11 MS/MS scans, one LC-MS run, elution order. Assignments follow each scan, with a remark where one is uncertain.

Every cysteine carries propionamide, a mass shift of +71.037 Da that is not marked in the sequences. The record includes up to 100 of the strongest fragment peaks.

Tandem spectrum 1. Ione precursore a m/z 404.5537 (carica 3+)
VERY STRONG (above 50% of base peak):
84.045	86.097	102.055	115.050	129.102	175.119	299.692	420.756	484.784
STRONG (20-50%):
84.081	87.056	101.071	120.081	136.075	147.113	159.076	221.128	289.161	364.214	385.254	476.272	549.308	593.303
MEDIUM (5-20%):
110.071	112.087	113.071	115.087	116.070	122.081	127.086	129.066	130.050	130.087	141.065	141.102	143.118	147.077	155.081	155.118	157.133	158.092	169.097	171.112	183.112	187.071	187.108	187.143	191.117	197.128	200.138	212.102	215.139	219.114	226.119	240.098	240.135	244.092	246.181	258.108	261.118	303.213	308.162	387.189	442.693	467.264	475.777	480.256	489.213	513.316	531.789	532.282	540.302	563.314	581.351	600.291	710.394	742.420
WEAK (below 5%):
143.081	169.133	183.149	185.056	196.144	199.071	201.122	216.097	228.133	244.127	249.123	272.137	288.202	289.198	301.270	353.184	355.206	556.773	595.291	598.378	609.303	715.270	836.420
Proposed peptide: GGEQLEGRPIR
Confidence in the match: 99%
Modified residues: none
Explained intensity: 50%
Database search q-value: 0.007
Termini: one end was not made by the enzyme
Stretches of unproven order: G7-R8
Fragment ions:
86.097	L/I immonium
102.055	E immonium
84.045	E-H2O immonium
175.119	y1
420.756	y7++
484.784	y8++
115.050	b2
299.692	y5++
87.056	a2
364.214	y6++
476.272	y8-NH3++
385.254	y3
549.308	y9++
101.071	Q immonium
540.302	y9-H2O++
158.092	y1-NH3
581.351	y5-NH3
710.394	y6-NH3
244.092	b3
475.777	y8-H2O++
112.087	R-NH3 immonium
355.206	y6-H2O++
288.202	y2
216.097	a3
598.378	y5

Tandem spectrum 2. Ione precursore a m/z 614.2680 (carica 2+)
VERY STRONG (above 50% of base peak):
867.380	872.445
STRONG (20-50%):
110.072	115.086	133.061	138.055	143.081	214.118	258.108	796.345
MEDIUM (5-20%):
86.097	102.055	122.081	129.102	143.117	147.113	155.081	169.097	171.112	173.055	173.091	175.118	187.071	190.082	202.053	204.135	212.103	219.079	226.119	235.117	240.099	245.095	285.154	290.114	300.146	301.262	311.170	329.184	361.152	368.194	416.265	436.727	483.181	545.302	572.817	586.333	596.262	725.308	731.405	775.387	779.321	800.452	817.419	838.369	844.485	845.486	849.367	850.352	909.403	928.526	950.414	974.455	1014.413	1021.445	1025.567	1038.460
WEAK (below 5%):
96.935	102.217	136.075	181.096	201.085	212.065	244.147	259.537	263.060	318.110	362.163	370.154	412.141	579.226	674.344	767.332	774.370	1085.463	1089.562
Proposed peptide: AAAM(+15.99)AAELAADGQ and a sodium ion in place of a proton (+21.982 Da), position not fixed by the fragments
Confidence in the match: 90%
Fragment ions:
867.380	y9
143.081	b2
214.118	b3
115.086	a2
796.345	y8
361.152	b4
86.097	L/I immonium
725.308	y7
779.321	y8-NH3
187.071	y2-NH3
850.352	y9-NH3
290.114	int(AAM(+15.99))
483.181	y5
596.262	y6
102.055	E immonium
1014.413	y10
950.414	y10-CH4SO
368.194	b5-CH4SO
849.367	y9-H2O
1085.463	y11
412.141	y4

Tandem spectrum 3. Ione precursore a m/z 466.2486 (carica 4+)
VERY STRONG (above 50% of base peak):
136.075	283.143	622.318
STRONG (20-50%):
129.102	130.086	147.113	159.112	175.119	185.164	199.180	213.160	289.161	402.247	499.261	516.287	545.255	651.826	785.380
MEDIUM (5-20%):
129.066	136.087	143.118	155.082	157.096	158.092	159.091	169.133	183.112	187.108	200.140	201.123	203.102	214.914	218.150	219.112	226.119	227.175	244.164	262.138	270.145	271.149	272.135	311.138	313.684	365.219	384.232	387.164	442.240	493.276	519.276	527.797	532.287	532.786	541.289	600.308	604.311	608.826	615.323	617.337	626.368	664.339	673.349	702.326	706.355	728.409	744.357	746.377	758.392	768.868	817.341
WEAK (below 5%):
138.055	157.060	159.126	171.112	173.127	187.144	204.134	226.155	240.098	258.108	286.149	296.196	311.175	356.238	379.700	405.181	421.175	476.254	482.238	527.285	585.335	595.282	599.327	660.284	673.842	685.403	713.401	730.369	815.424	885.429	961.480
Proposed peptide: RNLDVERPTYTNLNR picked at isotope +1
Confidence in the match: 99%
Modified residues: none
Explained intensity: 30%
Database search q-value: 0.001
Stretches of unproven order: R1-N2, V5-R7, P8-T9
Fragment ions:
136.075	Y immonium
499.261	b4
516.287	y4
402.247	y3
175.119	y1
289.161	y2
541.289	b9++
271.149	b2
384.232	b3
272.135	y2-NH3
617.337	y5
600.308	y5-NH3
442.240	b7++
532.786	b9-NH3++
532.287	b9-H2O++
664.339	b11-H2O++
673.349	b11++
158.092	y1-NH3
356.238	a3
599.327	y5-H2O
482.238	b4-NH3
730.369	b12++
961.480	y8-NH3

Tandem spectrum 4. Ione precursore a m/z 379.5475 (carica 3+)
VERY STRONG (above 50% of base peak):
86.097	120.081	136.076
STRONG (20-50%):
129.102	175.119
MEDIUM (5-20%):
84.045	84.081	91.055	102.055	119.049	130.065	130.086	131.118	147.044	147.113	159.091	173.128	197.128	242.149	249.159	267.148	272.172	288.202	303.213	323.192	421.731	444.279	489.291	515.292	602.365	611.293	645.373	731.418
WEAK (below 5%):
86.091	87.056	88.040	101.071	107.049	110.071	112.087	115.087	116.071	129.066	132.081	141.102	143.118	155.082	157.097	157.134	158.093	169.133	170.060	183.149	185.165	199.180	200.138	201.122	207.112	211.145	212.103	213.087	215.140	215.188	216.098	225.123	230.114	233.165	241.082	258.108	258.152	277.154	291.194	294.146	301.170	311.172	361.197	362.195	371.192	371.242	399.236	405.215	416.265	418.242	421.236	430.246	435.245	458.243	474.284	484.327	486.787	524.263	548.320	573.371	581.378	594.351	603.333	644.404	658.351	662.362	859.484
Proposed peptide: YLQEIWRK picked at isotope +1
Confidence in the match: 70%
Fragment ions:
86.097	L/I immonium
136.076	Y immonium
129.102	y1-H2O
84.081	K-NH3 immonium
303.213	y2
84.045	E-H2O immonium
159.091	W immonium
249.159	a2
489.291	y3
731.418	y5
421.731	y6-NH3++
147.113	y1
102.055	E immonium
130.086	y1-NH3
421.236	y6-H2O++
101.071	Q immonium
112.087	R-NH3 immonium
405.215	b3
430.246	y6++
486.787	y7++
371.192	int(LQE)
859.484	y6
277.154	b2

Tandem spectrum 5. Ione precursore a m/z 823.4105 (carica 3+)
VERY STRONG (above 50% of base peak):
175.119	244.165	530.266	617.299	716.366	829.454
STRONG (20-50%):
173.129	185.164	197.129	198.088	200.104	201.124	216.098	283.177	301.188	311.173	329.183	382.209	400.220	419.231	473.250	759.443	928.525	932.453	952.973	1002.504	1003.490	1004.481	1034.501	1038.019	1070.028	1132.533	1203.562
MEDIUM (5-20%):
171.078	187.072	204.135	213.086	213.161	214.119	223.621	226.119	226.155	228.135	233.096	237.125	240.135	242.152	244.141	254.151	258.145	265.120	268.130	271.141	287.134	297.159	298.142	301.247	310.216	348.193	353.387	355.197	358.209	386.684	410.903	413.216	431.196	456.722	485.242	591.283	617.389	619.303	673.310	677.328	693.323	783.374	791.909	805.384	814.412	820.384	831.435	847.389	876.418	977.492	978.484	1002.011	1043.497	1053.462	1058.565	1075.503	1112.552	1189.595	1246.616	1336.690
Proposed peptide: AGSLAYEQGM(+15.99)RQ(+0.98)TEVIVSGPGSGR picked at isotope +1
Confidence in the match: 50%
Also possible: AGSLAYEQ(+0.98)GM(+15.99)RQTEVIVSGPGSGR picked at isotope +1 - 20%; AGSLAYEQGM(+15.99)RQTEVIVSGPGSGR picked at isotope +2 - 15%
Either deamidation, or the instrument picked a heavier isotope.
Fragment ions for the first candidate:
617.299	y7
716.366	y8
829.454	y9
530.266	y6
175.119	y1
928.525	y10
216.098	b3
473.250	y5
1034.501	y19++
1070.028	y20++
329.183	b4
382.209	b5-H2O
400.220	b5
311.173	b4-H2O
952.973	y18++
301.188	a4
1038.019	y20-CH4SO++
198.088	b3-H2O
240.135	int(GSL-H2O)
258.145	int(GSL)
820.384	b8
1189.595	y23-H2O++
876.418	b16++
348.193	int(LAY)
237.125	y5++

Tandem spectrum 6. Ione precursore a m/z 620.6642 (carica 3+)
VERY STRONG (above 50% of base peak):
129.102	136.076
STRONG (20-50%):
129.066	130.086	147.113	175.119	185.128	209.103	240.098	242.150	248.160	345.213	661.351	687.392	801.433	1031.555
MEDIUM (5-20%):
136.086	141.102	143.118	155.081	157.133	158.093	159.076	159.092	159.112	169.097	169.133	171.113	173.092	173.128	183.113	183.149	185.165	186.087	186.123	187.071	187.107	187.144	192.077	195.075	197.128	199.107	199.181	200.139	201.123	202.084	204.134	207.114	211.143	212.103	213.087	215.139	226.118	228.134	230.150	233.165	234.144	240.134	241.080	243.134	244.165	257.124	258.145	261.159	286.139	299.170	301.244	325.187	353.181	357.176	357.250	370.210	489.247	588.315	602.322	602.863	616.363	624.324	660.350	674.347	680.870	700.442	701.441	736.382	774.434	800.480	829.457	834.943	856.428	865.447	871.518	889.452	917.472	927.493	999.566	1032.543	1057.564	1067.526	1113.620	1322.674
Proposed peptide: EQLQLTEKDLGNEITK picked at isotope +1
Confidence in the match: 99%
Modified residues: none
Explained intensity: 25%
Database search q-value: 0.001
Stretches of unproven order: E1-Q2, L3-Q4, T6-K8, G11-I14
Fragment ions:
129.102	y1-H2O
147.113	y1
661.351	y6
240.098	b2-H2O
130.086	y1-NH3
248.160	y2
801.433	y14++
889.452	y8
353.181	b3-H2O
774.434	y7
680.870	y12++
736.382	y13-NH3++
1067.526	b9-H2O
624.324	y11++
241.080	b2-NH3
230.150	y2-H2O

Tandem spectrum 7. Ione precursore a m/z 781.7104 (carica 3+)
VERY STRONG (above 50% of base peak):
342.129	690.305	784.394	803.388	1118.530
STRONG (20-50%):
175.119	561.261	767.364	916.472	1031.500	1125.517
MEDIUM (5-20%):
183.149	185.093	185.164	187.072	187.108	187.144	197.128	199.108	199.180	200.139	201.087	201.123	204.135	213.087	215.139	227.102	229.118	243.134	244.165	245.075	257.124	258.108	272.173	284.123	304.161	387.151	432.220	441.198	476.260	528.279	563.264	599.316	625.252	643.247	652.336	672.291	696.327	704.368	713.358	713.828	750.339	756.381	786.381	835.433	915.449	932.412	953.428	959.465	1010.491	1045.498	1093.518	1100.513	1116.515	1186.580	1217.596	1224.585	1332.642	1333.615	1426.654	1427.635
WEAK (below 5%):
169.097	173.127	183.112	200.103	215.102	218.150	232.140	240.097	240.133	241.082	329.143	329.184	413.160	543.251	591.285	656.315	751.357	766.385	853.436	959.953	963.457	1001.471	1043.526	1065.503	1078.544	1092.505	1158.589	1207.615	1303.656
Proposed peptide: KAEQAANAPEDVSDIIEEQER picked at isotope +1
Confidence in the match: 99%
Modified residues: none
Explained intensity: 73%
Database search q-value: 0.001
Stretches of unproven order: K1-A2, Q4-A5, P9-E10
Fragment ions:
803.388	y6
690.305	y5
784.394	b8
1118.530	y9
342.129	int(PED)
1031.500	y8
916.472	y7
561.261	y4
1125.517	b11
175.119	y1
767.364	b8-NH3
713.358	b7
227.102	int(PE)
432.220	y3
1426.654	b14
599.316	b6
563.264	b11++
1332.642	y11
258.108	int(EQ)
1010.491	b10
441.198	int(PEDV)
387.151	int(EEQ)
304.161	y2
201.123	int(DI-CO)
1217.596	y10
187.108	int(VS)
1100.513	y9-H2O
243.134	int(IE)
696.327	b7-NH3
257.124	int(AAN)
215.139	int(IE-CO)
672.291	y5-H2O
528.279	b5
245.075	int(ED)
200.139	b2
1224.585	b12
199.108	int(PE-CO)
229.118	int(DI)
201.087	int(AE)
713.828	b14++
766.385	b8-H2O
169.097	int(AP)
656.315	b13++
183.112	b2-NH3
215.102	int(DV)
329.184	b3
200.103	int(QA)
543.251	y4-H2O
240.097	int(EQ-H2O)
329.143	int(AEQ)

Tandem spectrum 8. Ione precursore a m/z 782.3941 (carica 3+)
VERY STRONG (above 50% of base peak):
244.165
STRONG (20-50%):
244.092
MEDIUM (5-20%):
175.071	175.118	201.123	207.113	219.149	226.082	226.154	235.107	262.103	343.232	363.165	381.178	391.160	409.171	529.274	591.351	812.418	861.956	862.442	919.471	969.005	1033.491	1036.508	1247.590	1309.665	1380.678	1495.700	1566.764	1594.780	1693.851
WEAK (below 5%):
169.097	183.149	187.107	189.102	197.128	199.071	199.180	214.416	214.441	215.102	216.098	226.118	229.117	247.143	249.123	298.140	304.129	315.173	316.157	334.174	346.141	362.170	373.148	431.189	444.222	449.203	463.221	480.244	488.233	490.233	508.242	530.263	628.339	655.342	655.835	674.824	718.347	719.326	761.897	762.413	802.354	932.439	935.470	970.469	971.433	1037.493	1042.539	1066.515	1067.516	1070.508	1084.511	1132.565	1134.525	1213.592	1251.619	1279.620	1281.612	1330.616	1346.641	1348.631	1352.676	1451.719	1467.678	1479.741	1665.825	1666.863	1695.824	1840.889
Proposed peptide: SSSFVDVTGRP(+15.99)YVEVDTFVPK
Confidence in the match: 70%
Fragment ions:
244.165	y2
244.092	b3-H2O
919.471	y16++
391.160	b4-H2O
207.113	int(SF-CO)
226.154	y2-H2O
235.107	int(SF)
175.071	b2
1036.508	b10
409.171	b4
969.005	y17++
591.351	y5
219.149	int(FV-CO)
861.956	y15++
343.232	y3
381.178	a4
812.418	y14++
262.103	b3
1309.665	y11
201.123	int(VT)
490.233	b5-H2O
247.143	int(FV)
719.326	int(P(+15.99)YVEVD)
480.244	a5
334.174	int(SFV)
187.107	int(VD-CO)
761.897	y13++
449.203	int(SFVD)
249.123	int(TF)
215.102	int(VD)
197.128	int(VP)
362.170	int(FVD)
229.117	int(VE)
1042.539	y18++
508.242	b5
655.342	y11++
463.221	int(VDTF)

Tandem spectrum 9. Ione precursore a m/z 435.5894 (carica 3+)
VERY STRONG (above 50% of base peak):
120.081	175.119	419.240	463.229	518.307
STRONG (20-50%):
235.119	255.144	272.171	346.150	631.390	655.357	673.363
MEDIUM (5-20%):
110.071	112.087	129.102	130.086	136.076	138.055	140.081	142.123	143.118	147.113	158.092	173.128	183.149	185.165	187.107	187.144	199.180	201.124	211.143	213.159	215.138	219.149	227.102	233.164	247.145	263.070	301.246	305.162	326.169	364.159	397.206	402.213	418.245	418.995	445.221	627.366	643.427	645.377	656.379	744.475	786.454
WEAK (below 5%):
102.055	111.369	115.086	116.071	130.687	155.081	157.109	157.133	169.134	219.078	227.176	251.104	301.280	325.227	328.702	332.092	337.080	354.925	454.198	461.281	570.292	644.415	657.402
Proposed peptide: HPEVPLLVFPR picked at isotope +1
Confidence in the match: 99%
Modified residues: none
Explained intensity: 73%
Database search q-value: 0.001
Stretches of unproven order: H1-P2
Fragment ions:
463.229	b4
518.307	y4
175.119	y1
419.240	y3
120.081	F immonium
631.390	y5
272.171	y2
255.144	y2-NH3
235.119	b2
673.363	b6
346.150	b3-H2O
655.357	b6-H2O
183.149	int(PL-CO)
185.165	int(LV-CO)
445.221	b4-H2O
326.169	int(PEV)
158.092	y1-NH3
364.159	b3
110.071	H immonium
786.454	b7
211.143	int(PL)
219.149	int(VF-CO)
199.180	int(LL-CO)
213.159	int(LV)
402.213	y3-NH3
227.102	int(PE)
247.145	int(VF)
112.087	R-NH3 immonium
744.475	y6
102.055	E immonium
157.109	y1-H2O
227.176	int(LL)

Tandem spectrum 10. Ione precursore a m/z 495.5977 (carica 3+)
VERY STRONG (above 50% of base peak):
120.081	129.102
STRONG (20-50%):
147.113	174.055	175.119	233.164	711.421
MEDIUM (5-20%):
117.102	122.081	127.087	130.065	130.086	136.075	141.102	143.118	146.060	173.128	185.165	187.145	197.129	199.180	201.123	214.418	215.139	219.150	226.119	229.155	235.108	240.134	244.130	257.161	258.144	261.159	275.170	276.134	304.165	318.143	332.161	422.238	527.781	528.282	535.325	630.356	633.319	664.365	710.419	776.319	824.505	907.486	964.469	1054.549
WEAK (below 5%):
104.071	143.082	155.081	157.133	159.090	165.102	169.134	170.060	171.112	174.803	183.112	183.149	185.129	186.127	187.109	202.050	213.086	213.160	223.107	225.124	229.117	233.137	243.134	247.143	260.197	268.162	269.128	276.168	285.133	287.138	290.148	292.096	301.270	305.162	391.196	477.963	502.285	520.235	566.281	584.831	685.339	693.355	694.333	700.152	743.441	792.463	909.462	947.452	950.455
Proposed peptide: VW(+31.99)IFDKEIFQK
Confidence in the match: 90%
Modified residues: dioxidation on W2
Explained intensity: 38%
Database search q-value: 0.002
Stretches of unproven order: none
Fragment ions:
120.081	F immonium
129.102	y1-H2O
147.113	y1
130.086	y1-NH3
422.238	y3
318.143	b2
907.486	y7
535.325	y4
1054.549	y8
258.144	y2-NH3
664.365	y5
275.170	y2
528.282	y8++ 13C
527.781	y8++
257.161	y2-H2O
792.463	y6
950.455	b7
159.090	W immonium
520.235	int(FDKE)
391.196	int(FDK)
693.355	y10++
290.148	a2
268.162	y4++

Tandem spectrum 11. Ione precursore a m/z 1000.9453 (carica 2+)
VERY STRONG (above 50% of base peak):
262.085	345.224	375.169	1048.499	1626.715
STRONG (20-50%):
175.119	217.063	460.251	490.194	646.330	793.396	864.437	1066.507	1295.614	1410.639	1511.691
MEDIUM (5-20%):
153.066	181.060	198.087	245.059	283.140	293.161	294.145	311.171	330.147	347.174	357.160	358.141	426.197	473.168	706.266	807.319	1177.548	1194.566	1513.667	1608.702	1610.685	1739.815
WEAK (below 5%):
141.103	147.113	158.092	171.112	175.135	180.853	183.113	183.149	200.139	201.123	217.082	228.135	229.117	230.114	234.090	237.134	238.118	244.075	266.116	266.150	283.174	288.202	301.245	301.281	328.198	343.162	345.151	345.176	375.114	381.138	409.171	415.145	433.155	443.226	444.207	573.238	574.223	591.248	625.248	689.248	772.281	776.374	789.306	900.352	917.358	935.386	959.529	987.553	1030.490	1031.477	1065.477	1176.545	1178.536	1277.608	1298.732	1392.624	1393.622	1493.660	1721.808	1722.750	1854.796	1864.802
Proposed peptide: M(+15.99)NIDTDTQW(+15.99)AFWDGLR
Confidence in the match: 90%
Modified residues: oxidation on M1 and oxidation on W9
Explained intensity: 84%
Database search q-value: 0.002
Stretches of unproven order: M1-N2
Fragment ions:
345.224	y3
262.085	b2
375.169	b3
1048.499	y8-H2O
1626.715	y13
1066.507	y8
646.330	y5
793.396	y6
1295.614	y10
864.437	y7
1511.691	y12
1410.639	y11
175.119	y1
460.251	y4
490.194	b4
1194.566	y9
311.171	b3-CH4SO
245.059	b2-NH3
198.087	b2-CH4SO
1739.815	y14
1608.702	y13-H2O
1177.548	y9-NH3
347.174	a3
473.168	b4-NH3
426.197	b4-CH4SO
358.141	b3-NH3
706.266	b6
357.160	b3-H2O
807.319	b7
591.248	b5
574.223	b5-NH3
158.092	y1-NH3
244.075	b2-H2O
288.202	y2
1277.608	y10-H2O
1176.545	y9-H2O
1393.622	y11-NH3
1392.624	y11-H2O
229.117	int(ID)
573.238	b5-H2O
228.135	int(NI)
789.306	b7-H2O
171.112	int(GL)
217.082	int(DT)
935.386	b8
200.139	int(NI-CO)
230.114	int(TQ)
917.358	b8-H2O
201.123	int(ID-CO)
433.155	int(DTDT)
443.226	y4-NH3
689.248	b6-NH3
776.374	y6-NH3
328.198	y3-NH3
444.207	int(NIDT)
234.090	a2
343.162	int(NID)

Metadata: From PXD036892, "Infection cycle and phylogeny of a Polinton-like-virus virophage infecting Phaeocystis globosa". The study isolates and characterises a virophage (PgVV-14T) that co-infects the alga Phaeocystis globosa together with the giant virus PgV-14T. Proteomics was done on purified viral particles, a virophage-only lysate, and infected versus control cells at early, middle and late infection (4, 6 and 8 h). Recorded for this sample: method: Q Exactive HF. Proteolysis: trypsin. Fragmentation method: HCD.